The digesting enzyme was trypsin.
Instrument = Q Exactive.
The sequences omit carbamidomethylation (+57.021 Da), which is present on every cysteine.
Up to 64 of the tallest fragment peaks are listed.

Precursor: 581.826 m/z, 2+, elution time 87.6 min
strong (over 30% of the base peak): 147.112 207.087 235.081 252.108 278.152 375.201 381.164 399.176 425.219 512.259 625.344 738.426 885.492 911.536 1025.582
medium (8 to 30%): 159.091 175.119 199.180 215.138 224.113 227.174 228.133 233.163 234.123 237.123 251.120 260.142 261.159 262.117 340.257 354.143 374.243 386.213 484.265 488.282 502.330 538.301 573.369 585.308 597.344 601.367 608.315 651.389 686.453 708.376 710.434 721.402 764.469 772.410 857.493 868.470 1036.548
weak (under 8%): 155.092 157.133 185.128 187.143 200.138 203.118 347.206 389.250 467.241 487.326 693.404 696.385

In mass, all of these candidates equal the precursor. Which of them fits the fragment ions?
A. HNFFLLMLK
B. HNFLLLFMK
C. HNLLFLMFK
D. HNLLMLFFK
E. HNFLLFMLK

HNFLLLFMK (B).

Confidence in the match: almost certain, 99%
Ions assigned: [(147.112, "y1"), (199.180, "int(LL-CO)"), (224.113, "a2"), (227.174, "int(LL)"), (233.163, "int(FL-CO)"), (234.123, "int(NF-CO)"), (235.081, "b2-NH3"), (252.108, "b2"), (260.142, "y2-H2O"), (261.159, "int(FL)"), (262.117, "int(NF)"), (278.152, "y2"), (340.257, "int(LLL)"), (374.243, "int(FLL)"), (375.201, "int(NFL)"), (381.164, "b3-H2O"), (399.176, "b3"), (425.219, "y3"), (484.265, "a4"), (487.326, "int(FLLL)"), (488.282, "int(NFLL)"), (512.259, "b4"), (538.301, "y4"), (597.344, "a5"), (608.315, "b5-NH3"), (625.344, "b5"), (651.389, "y5"), (710.434, "a6"), (721.402, "b6-NH3"), (738.426, "b6"), (764.469, "y6"), (857.493, "a7"), (868.470, "b7-NH3"), (885.492, "b7"), (911.536, "y7"), (1025.582, "y8")]